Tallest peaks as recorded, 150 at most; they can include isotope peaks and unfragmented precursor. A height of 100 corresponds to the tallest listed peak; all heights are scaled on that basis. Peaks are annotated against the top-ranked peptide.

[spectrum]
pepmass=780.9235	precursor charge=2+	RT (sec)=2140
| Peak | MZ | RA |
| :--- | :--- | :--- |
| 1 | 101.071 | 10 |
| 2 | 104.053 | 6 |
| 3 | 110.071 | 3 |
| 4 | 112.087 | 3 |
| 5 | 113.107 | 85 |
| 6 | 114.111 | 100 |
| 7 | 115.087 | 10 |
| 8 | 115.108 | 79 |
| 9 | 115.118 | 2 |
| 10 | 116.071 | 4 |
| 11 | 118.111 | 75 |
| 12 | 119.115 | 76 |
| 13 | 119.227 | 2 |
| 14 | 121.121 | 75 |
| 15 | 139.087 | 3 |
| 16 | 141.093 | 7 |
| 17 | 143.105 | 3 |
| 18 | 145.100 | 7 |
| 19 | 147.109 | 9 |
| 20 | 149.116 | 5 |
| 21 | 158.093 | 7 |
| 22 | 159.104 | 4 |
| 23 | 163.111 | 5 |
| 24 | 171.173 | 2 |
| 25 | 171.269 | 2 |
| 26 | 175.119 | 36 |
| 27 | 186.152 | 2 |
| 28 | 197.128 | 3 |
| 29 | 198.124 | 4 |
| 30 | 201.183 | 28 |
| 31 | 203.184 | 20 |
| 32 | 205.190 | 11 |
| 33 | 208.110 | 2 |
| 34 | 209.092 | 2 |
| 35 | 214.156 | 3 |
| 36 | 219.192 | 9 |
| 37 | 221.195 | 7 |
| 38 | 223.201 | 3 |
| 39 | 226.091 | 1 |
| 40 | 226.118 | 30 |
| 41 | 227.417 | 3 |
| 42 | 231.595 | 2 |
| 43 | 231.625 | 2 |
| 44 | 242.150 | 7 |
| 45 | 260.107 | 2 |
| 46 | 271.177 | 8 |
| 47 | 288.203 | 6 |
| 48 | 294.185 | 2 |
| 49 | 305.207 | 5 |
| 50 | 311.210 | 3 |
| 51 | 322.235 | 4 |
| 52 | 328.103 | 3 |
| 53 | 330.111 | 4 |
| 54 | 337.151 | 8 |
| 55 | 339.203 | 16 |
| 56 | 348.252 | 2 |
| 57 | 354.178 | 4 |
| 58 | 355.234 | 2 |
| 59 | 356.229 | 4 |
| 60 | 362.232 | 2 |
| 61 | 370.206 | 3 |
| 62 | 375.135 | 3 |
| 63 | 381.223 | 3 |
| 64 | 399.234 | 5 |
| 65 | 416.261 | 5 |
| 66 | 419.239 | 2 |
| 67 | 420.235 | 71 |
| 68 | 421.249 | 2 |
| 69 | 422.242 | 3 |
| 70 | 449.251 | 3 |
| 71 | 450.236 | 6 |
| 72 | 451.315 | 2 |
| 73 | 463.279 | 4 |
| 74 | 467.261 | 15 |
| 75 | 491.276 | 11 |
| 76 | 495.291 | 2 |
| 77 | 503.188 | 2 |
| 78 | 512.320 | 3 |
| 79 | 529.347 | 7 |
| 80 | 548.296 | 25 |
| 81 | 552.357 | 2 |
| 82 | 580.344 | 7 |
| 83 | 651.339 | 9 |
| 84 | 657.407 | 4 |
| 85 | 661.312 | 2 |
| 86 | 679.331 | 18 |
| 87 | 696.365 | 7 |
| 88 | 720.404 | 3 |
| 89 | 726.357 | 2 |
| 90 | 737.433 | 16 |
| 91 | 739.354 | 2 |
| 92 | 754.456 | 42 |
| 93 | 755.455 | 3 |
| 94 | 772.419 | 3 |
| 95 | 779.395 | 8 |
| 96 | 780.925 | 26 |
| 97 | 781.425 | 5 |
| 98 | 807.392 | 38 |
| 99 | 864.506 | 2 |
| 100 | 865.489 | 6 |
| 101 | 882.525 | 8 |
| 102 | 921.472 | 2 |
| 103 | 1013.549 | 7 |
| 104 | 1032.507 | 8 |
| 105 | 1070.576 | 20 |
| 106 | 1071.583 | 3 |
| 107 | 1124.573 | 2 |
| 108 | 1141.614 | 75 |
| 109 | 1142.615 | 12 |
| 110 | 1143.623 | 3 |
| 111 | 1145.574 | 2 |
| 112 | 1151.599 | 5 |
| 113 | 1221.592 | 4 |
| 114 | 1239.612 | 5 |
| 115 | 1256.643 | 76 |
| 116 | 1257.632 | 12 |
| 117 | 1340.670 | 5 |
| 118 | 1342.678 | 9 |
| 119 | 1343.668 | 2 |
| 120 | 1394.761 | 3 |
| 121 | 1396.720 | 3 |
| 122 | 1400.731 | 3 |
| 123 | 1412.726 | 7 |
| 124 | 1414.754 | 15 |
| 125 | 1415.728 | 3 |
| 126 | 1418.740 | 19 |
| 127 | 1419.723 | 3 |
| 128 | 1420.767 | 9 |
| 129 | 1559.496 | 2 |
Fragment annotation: y1 +R at 175.119 | y2 +I at 288.203 | y3 +Q at 416.261 | y4 +L at 529.347 | y5 +Q at 657.407 | y6 +P at 754.456 | y7 +Q at 882.525 | y8 +M at 1013.549 | y9 +G at 1070.576 | y10 +A at 1141.614 | b1 +(itraq8)-D at 420.235 | b2 +A at 491.276 | b3 +G at 548.296 | b4 +M at 679.331 | b5 +Q at 807.392 | b7 +PQ at 1032.507 | b8 +L at 1145.574 | y1-NH3 at 158.093 | y2-NH3 at 271.177 | y3-NH3 at 399.234 | y4-NH3 at 512.320 | y6-NH3 at 737.433 | y7-NH3 at 865.489 | y10-NH3 at 1124.573 | b9-NH3 at 1256.643 | a2 at 463.279 | a4 at 651.339 | p-NH3++ at 772.419 | p++ at 780.925 | int. QP-CO at 198.124 | int. QL-CO at 214.156 | int. QP at 226.118 | int. QL at 242.150 | int. MQ at 260.107 | int. PQL at 339.203 | int. QPQ at 354.178 | int. LQI at 355.234 | int. QLQ at 370.206 | int. QPQL at 467.261 | int. PQLQI at 580.344 | immonium Q at 101.071 | immonium M at 104.053 | immonium R-NH3 at 112.087 | reporter at 113.107 | reporter at 114.111 | reporter at 115.108 | reporter at 115.118 | reporter at 118.111 | reporter at 119.115 | reporter at 121.121 | y6 13C at 755.455 | p++ 13C at 781.425 | y9 13C at 1071.583 | y10 13C at 1142.615 | y10 13C2 at 1143.623
Likeliest peptide: (itraq8)-DAGMQPQLQIR
Est. probability: 0.99
Calculated mass: 1559.8397 Da
Observed mass: 1559.832 Da
Stretches of unproven order: none

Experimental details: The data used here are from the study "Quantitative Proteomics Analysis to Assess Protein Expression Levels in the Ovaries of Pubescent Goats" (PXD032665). The sample under study is from Capra hircus. Sample conditions: strain: Anhui white goat; material: ovary; itraq mix: prepubertal and pubertal ovaries. Protein digestion was performed with trypsin. Instrument of acquisition: Q Exactive HF.